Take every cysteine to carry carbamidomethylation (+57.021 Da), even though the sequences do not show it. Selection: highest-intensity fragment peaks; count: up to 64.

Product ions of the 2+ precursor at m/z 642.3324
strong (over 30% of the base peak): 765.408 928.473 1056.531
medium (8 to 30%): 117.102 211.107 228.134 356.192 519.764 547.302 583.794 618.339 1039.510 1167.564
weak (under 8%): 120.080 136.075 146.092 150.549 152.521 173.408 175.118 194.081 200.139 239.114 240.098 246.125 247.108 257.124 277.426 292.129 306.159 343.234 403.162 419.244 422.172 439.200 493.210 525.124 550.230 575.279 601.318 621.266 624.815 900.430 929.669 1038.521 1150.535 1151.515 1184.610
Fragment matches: y1 = 175.12, y2 = 306.16, y3 = 419.24, y4 = 547.30, y5 = 618.34, y6 = 765.41, y7 = 928.47, y8 = 1056.53, b2 = 228.13, b3 = 356.19, y5-NH3 = 601.32, y8-NH3 = 1039.51, y9-NH3 = 1167.56, b2-NH3 = 211.11, a2 = 200.14, internal QQ = 257.12, internal QY = 292.13, internal QYF = 439.20, imm F = 120.08, imm Y = 136.08
Rank 1: VQQYFAQLMR, 99%
Modified residues: none; Chemical formula: C58H90N16O15S; Share of listed intensity explained: 79%; Species: Ferrimicrobium acidiphilum; Order taken from the database: V1-Q2

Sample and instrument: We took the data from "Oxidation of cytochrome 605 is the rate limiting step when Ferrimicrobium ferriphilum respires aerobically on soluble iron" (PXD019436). Derived from Ferrimicrobium acidiphilum DSM 19497. Conditions of this sample: strain: DSM 19497; material: cells. Digestion of the proteins employed trypsin. Instrument used: Orbitrap Fusion. Fragmentation used: HCD.